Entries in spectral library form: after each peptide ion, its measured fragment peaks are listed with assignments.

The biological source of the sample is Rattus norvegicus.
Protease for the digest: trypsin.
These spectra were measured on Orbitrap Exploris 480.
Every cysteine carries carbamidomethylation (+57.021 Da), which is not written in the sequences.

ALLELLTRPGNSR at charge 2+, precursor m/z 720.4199
120.081	11	?
129.066	10	?
129.102	34	?
136.076	51	?
147.113	21	?
157.134	28	a2
175.119	27	y1
183.149	23	?
185.128	31	b2
186.087	24	?
226.322	18	?
243.134	12	?
258.145	18	?
275.171	11	?
297.155	16	?
298.212	13	b3
314.146	35	?
346.208	16	?
427.255	20	b4
441.197	15	?
443.261	100	?
507.296	25	y9²⁺
530.267	37	y5
554.282	10	?
574.302	17	?
711.415	22	parent-H2O²⁺
770.390	32	y7-NH3
773.454	13	?
802.413	12	?
865.444	11	?
874.499	18	?
883.473	28	y8-NH3
900.485	14	?
910.571	14	b8
917.439	32	?
973.568	10	?
996.559	21	y9-NH3
1085.561	12	?
1125.602	18	y10-NH3
1127.576	55	?
How sure: secure, 99%

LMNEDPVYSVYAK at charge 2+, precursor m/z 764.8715
120.081	7	?
129.102	30	y1-H2O
136.076	16	imm Y
147.113	19	y1
169.134	100	int PV-CO
171.113	8	?
175.119	10	?
178.053	7	?
197.129	14	int PV
199.108	10	?
216.098	13	int NE-CO
217.137	85	a2
226.328	17	?
244.093	34	int NE
245.132	27	b2
246.091	16	int MN
312.156	6	int DPV
359.120	22	int NED
359.175	15	b3
360.193	9	int PVY
381.213	29	y3
447.224	11	int PVYS
463.753	8	y8²⁺
480.282	12	y4
490.160	8	int MNED
528.282	14	?
546.292	7	int PVYSV
567.315	25	y5
608.270	7	?
709.355	8	int PVYSVY
730.377	33	y6
742.413	8	?
829.446	8	y7
914.494	9	?
915.498	12	?
926.498	98	y8
1041.526	33	y9
1170.569	14	y10
1284.611	25	y11
1329.675	9	?
How sure: secure, 99%

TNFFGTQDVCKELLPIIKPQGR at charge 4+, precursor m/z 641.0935
120.081	44	imm F
129.066	14	?
129.102	30	?
136.076	6	?
147.113	5	?
155.082	4	?
171.077	6	?
175.119	6	y1
183.149	13	int LP-CO
188.103	4	a2
201.123	5	?
211.144	12	int LP
216.098	54	b2
226.322	32	?
226.338	14	?
234.124	5	?
251.151	4	?
267.150	10	?
318.145	9	?
363.166	7	b3
457.252	31	y4
465.213	8	?
516.314	5	?
585.347	23	y5
672.401	8	?
698.431	26	y6
811.516	7	y7
843.401	4	?
908.568	100	y8
918.397	4	?
1021.650	5	y9
1031.483	7	?
1144.568	8	?
1265.648	5	?
1521.892	9	?
1551.902	5	y13
1765.999	5	y15
1995.108	4	y17
2052.127	11	y18
2200.207	4	?
How sure: secure, 99%